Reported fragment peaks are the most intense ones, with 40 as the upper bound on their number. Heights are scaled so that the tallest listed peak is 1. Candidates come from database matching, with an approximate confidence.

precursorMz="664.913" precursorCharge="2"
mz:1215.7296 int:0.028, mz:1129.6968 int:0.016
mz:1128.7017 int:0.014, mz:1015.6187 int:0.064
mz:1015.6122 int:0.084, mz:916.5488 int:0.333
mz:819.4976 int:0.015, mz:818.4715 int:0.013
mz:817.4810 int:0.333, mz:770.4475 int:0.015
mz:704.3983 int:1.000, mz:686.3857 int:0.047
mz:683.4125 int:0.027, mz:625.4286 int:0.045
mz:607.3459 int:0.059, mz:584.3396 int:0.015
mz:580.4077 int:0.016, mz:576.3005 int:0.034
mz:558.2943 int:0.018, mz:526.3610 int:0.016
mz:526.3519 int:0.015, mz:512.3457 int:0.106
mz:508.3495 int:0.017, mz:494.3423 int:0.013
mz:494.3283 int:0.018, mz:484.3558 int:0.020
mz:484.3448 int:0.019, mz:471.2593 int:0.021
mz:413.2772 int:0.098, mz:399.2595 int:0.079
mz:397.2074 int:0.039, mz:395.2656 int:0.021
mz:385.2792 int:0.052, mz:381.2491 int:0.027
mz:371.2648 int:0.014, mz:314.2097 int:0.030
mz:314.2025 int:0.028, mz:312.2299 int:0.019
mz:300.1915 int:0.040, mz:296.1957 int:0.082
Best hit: ISLVVLPPIYSK (confident)
PTMs: none; Intensity explained: 87%; Bonds covered: 8 of 11; Protein's organism: Chryseobacterium nematophagum; Order taken from the database: P8-I9, Y10-K12
Interpreted peaks: 704.3983 = y6 | 916.5488 = y8 | 817.4810 = y7 | 512.3457 = b5 | 413.2772 = b4 | 296.1957 = b3-H2O | 399.2595 = int. SLVV | 1015.6187 = y9 | 607.3459 = y5 | 385.2792 = a4 | 686.3857 = y6-H2O | 625.4286 = b6 | 300.1915 = int. SLV | 397.2074 = y3 | 314.2097 = b3 | 1215.7296 = y11 | 395.2656 = b4-H2O | 471.2593 = int. PPIY | 312.2299 = int. LVV | 494.3283 = b5-H2O | 558.2943 = int. PPIYS | 1129.6968 = y10 iso1 | 1128.7017 = y10

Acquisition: The sample analysed here came from Chryseobacterium nematophagum. Sample conditions: material: culture supernatant (secreted proteins); genotype: wild type; time: overnight culture; extract: TCA precipitation. Protease: trypsin. What were the spectra measured on? timsTOF HT.